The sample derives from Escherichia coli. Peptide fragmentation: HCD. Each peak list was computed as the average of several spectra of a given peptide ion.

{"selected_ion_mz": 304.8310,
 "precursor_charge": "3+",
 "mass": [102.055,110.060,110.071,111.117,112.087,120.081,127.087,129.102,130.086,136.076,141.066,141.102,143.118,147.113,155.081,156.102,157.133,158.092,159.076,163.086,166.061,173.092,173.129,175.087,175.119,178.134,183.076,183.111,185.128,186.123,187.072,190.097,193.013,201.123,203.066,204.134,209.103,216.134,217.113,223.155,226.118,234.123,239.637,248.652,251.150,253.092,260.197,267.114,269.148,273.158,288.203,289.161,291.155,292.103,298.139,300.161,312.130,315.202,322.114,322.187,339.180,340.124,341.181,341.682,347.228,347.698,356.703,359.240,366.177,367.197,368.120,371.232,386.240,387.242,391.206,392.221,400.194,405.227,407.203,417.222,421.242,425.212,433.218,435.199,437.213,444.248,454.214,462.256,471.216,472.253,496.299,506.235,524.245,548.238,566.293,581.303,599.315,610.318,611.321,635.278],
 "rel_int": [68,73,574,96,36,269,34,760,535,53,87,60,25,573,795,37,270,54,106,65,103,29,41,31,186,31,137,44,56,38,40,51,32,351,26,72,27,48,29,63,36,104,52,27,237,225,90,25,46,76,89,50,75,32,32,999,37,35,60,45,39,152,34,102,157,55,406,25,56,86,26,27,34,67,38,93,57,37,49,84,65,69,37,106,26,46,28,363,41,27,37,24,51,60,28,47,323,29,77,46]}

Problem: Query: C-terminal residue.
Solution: Residue: lysine (K).

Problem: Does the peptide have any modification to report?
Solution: The answer is no.

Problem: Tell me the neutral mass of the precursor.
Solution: In daltons, 911.471, from (m/z − 1.00728) × 3.

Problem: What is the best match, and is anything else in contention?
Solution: EALHDSLK, probability 0.99

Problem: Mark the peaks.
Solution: 147.113 (y1); 260.197 (y2); 347.228 (y3); 462.256 (y4); 599.315 (y5); 300.161 (y5++); 356.703 (y6++); 392.221 (y7++); 226.118 (b4++); 129.102 (y1-H2O); 130.086 (y1-NH3); 444.248 (y4-H2O); 581.303 (y5-H2O); 291.155 (y5-H2O++); 347.698 (y6-H2O++); 183.076 (b2-H2O); 433.218 (b4-H2O); 217.113 (b4-H2O++); 635.278 (b6-H2O); 102.055 (a1); 173.092 (a2); 157.133 (internal-AL-CO); 173.129 (internal-SL-CO); 183.111 (internal-SL-H2O); 185.128 (internal-AL); 201.123 (internal-SL); 203.066 (internal-DS); 223.155 (internal-LH-CO); 251.150 (internal-LH); 253.092 (internal-HD); 322.114 (internal-HDS-H2O); 322.187 (internal-ALH); 340.124 (internal-HDS); 366.177 (internal-LHD); 437.213 (internal-ALHD); 110.071 (H immonium)